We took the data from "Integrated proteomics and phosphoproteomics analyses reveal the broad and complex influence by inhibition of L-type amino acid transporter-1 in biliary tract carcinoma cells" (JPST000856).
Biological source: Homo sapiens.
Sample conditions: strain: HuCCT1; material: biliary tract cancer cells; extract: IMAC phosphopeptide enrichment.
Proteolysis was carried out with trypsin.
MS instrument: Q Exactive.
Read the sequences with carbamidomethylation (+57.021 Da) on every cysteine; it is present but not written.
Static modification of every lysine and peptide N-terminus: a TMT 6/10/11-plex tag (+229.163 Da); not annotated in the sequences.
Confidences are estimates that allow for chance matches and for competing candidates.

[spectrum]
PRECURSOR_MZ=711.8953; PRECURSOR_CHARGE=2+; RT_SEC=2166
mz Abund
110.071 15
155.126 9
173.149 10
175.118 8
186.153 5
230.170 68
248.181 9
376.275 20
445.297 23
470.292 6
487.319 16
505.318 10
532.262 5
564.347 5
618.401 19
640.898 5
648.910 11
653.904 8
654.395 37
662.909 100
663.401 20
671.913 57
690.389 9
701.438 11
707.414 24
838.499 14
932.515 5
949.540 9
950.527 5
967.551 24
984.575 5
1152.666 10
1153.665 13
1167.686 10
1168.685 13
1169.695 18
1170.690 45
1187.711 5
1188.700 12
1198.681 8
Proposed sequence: TRHT[+79.9663]LEK
Confidence in the match: confident
Monoisotopic mass: 1421.7798 Da | Mass error: -2.6 ppm | Explained intensity: 44% | Protein match: Caveolae-associated protein 1 (CAVIN1, Q6NZI2) | Position in protein: 266-272 | Species: Homo sapiens | Residues the ladder does not order: T1-R2, H3-T4
Interpreted peaks:
376.275	y1
505.318	y2
618.401	y3
487.319	b2
701.438	y4-H3PO4
838.499	y5-H3PO4
470.292	b2-NH3
707.414	b4-H3PO4
949.540	b6-H3PO4
662.909	prec-H3PO4++
110.071	immonium H
230.170	cleaved tag